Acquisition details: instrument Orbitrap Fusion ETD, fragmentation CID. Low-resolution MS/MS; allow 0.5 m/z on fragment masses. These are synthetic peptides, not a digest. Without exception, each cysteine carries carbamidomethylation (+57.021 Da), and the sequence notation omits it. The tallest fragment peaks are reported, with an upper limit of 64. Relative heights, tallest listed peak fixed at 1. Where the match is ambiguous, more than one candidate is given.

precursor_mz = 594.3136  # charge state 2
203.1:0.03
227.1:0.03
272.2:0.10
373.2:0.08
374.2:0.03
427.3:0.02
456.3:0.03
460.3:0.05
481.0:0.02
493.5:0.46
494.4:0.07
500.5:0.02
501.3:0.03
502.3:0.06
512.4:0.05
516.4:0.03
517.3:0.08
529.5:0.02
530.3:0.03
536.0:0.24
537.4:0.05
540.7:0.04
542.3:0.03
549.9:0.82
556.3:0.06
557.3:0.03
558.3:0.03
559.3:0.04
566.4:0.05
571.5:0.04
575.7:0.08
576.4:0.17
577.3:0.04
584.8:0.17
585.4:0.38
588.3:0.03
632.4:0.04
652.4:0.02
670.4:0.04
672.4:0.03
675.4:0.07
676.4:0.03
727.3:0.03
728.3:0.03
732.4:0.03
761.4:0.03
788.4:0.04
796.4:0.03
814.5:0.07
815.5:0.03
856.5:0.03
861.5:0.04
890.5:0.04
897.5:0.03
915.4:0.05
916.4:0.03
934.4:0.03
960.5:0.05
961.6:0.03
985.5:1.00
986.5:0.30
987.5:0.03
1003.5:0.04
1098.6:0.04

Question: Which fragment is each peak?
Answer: 203.1 y2+, 427.3 b4+, 460.3 y4+, 493.5 b9++ or y9-H2O++, 502.3 y9++, 549.9 b10++ or y10-H2O++, 556.3 b5+, 585.4 precursor-H2O++, 632.4 y6+, 728.3 b7+, 761.4 y7+, 856.5 b8+, 890.5 y8+, 985.5 b9+, 986.5 b9+ isotope, 1003.5 y9+

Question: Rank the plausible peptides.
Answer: AIIEEGDKEIA (confidence 0.99)